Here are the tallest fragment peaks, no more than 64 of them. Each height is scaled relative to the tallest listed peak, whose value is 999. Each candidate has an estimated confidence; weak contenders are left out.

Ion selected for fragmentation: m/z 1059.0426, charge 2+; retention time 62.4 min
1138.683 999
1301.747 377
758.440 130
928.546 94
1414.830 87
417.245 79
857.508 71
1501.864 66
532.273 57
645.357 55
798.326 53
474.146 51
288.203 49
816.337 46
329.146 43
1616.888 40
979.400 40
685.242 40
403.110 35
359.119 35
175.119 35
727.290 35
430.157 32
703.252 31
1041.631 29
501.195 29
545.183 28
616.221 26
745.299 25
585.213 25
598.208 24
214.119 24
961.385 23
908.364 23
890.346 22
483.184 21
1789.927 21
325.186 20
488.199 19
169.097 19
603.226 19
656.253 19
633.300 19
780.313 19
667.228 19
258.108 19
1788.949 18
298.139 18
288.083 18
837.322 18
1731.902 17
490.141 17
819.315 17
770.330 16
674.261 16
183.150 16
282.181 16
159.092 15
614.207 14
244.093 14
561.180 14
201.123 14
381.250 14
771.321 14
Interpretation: AAADGDDSLYPIAVLIDELR, 0.99
Modifications: none; Chemical formula: C93H149N23O33; Precursor mass error: +0.9 ppm; Explained intensity: 82%; From protein: Serine/threonine-protein phosphatase 2A 65 kDa regulatory subunit A alpha isoform (Ppp2r1a, Q76MZ3); Protein positions: 2-21; Protein's organism: Mus musculus; Residues the ladder does not order: none
Fragment ions:
| m/z | ion |
|---|---|
| 175.119 | y1 |
| 201.123 | int. SL |
| 214.119 | b3 |
| 244.093 | int. ADG |
| 258.108 | int. AAD |
| 282.181 | int. PIA |
| 288.083 | int. DGD |
| 288.203 | y2 |
| 329.146 | b4 |
| 359.119 | int. ADGD |
| 381.250 | int. PIAV |
| 403.110 | int. DGDD |
| 417.245 | y3 |
| 483.184 | b6-H2O |
| 501.195 | b6 |
| 532.273 | y4 |
| 598.208 | b7-H2O |
| 616.221 | b7 |
| 645.357 | y5 |
| 685.242 | b8-H2O |
| 703.252 | b8 |
| 758.440 | y6 |
| 798.326 | b9-H2O |
| 816.337 | b9 |
| 857.508 | y7 |
| 928.546 | y8 |
| 961.385 | b10-H2O |
| 979.400 | b10 |
| 1041.631 | y9 |
| 1138.683 | y10 |
| 1301.747 | y11 |
| 1414.830 | y12 |
| 1501.864 | y13 |
| 1616.888 | y14 |
| 1731.902 | y15 |
| 1788.949 | y16 |

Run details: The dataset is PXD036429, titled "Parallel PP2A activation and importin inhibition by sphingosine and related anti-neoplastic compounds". Source organism: Mus musculus. Recombinant protein UV-crosslinked with 893-diazirine, trypsin digested; nanoLC C18 (5-35% acetonitrile, 0.2% formic acid), data-dependent HCD MS/MS on Q Exactive HF. Experimental condition: material: recombinant PPP2R1A protein; treatment: 893-diazirine UV crosslinking; dose: 10 µM probe. Digestion: trypsin. The peptide ions were fragmented by HCD; the mass spectrometer was Q Exactive HF.